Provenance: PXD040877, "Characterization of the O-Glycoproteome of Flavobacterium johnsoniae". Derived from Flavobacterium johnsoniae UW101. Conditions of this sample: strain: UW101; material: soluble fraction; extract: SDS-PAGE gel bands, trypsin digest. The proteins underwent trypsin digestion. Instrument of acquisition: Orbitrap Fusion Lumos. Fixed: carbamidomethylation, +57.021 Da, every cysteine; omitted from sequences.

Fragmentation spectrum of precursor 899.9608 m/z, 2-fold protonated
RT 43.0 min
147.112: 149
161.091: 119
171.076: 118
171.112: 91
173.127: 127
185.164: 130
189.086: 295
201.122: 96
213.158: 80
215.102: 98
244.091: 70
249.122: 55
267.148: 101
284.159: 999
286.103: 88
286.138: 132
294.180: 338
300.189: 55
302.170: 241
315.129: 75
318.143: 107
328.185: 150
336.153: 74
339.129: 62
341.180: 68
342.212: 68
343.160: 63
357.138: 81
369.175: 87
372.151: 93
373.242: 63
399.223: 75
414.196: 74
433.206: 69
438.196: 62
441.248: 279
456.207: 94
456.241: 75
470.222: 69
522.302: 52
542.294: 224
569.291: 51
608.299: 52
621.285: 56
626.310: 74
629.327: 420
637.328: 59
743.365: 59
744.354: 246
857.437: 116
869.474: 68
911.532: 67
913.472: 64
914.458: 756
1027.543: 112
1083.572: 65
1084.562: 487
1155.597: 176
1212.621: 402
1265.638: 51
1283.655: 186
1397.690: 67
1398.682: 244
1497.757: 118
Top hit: TSIVDAGAGIGLN(+0.98)STFFK (confidence 99%)
Calculated mass: 1797.9149 Da; Precursor mass error: -4.4 ppm; Bonds covered: 16 of 17; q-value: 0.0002; Protein: Glyceraldehyde-3-phosphate dehydrogenase (Fjoh_4590, A5FB24); Position in protein: 291-308; Protein's organism: Flavobacterium johnsoniae
Peak labels: 284.159 b3-H2O, 914.458 y8, 1084.562 y10, 629.327 y5, 1212.621 y12, 294.180 y2, 189.086 b2, 441.248 y3, 744.354 y6, 1398.682 y14, 302.170 b3, 542.294 y4, 1283.655 y13, 1155.597 y11, 328.185 internal IVD, 147.112 y1, 286.138 internal VDA, 185.164 internal IV-CO, 173.127 internal SI-CO, 161.091 a2, 171.076 b2-H2O, 1497.757 y15, 857.437 y7, 1027.543 y9, 318.143 internal STF-H2O, 215.102 internal VD, 201.122 internal SI, 171.112 internal GI, 213.158 internal IV, 315.129 internal DAGA, 399.223 internal IVDA, 336.153 internal STF, 626.310 b7-H2O, 244.091 internal DAG, 343.160 internal VDAG, 300.189 internal SIV, 249.122 internal TF, 569.291 b6-H2O, 1265.638 y13-H2O